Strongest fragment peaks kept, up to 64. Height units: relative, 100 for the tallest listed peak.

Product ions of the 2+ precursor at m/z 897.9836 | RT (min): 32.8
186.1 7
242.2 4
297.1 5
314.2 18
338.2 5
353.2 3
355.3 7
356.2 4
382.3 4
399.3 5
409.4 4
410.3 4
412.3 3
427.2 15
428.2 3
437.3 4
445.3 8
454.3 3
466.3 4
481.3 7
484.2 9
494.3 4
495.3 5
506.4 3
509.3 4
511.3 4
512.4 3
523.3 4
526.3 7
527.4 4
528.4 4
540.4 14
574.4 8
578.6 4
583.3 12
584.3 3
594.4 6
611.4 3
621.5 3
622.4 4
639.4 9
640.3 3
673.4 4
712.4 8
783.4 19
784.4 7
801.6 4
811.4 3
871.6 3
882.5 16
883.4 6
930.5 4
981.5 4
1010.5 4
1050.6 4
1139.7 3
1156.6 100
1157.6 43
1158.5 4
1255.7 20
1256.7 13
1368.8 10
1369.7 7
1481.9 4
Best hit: GQQLLVPEEQVEAVQK
P(correct): 99%
Also possible: none close
Modified residues: none
Formula: C78H131N21O27
Bond coverage: 10 of 15
Observed mass: 1793.953 Da
Stretches of unproven order: G1-Q2, P7-E8, A13-K16
Peak identities:
186.1: b2
297.1: b3-NH3
314.2: b3
399.3: a4
410.3: b4-NH3
427.2: b4
445.3: y4
523.3: b5-NH3
540.4: b5
574.4: y5
611.4: a6
621.5: b6-H2O
622.4: b6-NH3
639.4: b6
640.3: b6 isotope
673.4: y6
783.4: y7-H2O
801.6: y7
930.5: y8
1139.7: y10-NH3
1156.6: y10
1157.6: y10 isotope
1255.7: y11
1256.7: y11 isotope
1368.8: y12
1369.7: y12 isotope
1481.9: y13

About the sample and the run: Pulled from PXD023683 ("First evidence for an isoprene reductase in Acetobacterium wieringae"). Sample conditions: organism: enrichment culture (Acetobacterium wieringae and Comamonas sp.); material: cells; medium: H2/bicarbonate minimal medium; treatment: no isoprene; time: 10 days. Peptides were generated by digestion with trypsin. Data were collected with HCD fragmentation on Orbitrap Fusion Lumos. The fragment scans are low resolution (about ±0.5 m/z).